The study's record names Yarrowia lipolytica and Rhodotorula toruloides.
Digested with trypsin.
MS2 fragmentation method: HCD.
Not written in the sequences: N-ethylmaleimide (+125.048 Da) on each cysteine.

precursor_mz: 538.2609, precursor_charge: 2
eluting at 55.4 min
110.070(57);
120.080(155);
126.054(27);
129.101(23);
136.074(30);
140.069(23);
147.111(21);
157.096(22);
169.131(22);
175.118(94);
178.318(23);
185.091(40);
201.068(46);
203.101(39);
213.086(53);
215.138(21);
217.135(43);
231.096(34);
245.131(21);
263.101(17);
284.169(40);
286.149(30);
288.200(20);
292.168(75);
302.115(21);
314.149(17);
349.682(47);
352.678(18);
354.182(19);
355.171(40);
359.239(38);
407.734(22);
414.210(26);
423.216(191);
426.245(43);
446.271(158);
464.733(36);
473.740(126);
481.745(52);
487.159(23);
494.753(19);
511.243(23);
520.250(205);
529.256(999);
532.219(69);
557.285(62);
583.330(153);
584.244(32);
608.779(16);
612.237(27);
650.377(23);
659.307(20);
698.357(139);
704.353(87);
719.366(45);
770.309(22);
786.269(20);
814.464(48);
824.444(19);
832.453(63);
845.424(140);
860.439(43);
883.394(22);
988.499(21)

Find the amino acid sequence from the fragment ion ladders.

Given a precursor m/z of 538.2609 and a charge of 2+, the neutral mass equals 1074.507 Da.

y-ion series, C-terminus onward, starting at 19.018 (water plus a proton):
y1 175.118: +156.100 = R
y2 288.200: +113.082 = L/I
y3 359.239: +71.039 = A
y4 446.271: +87.032 = S
y5 583.330: +137.059 = H
y6 698.357: +115.027 = D
y7 845.424: +147.067 = F
The whole peptide (MH+) lies 230.09 above the last y ion, matching a gap that may be E + T, or M + V (this step gives no order)

These singly charged ions give only part of the sequence: <gap 230.09>FDHSALR. Mass does not tell L from I, so L stands for either.

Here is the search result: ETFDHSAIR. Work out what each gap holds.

ET weighs 230.090, for the gap of 230.09.
The peptide's calculated mass is 1074.509 Da.

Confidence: 99%
Peak labels: immonium H = 110.070, immonium F = 120.080, y1 = 175.118, a2 = 203.101, b2-H2O = 213.086, b2 = 231.096, FD internal = 263.101, y2 = 288.200, y5^2 = 292.168, y6^2 = 349.682, y3 = 359.239, y7-H2O^2 = 414.210, y7^2 = 423.216, y4 = 446.271, y8-H2O^2 = 464.733, y8^2 = 473.740, prec-H2O^2 = 529.256, y5 = 583.330, b5-H2O = 612.237, y6 = 698.357, b7-H2O = 770.309, y7 = 845.424, b8-H2O = 883.394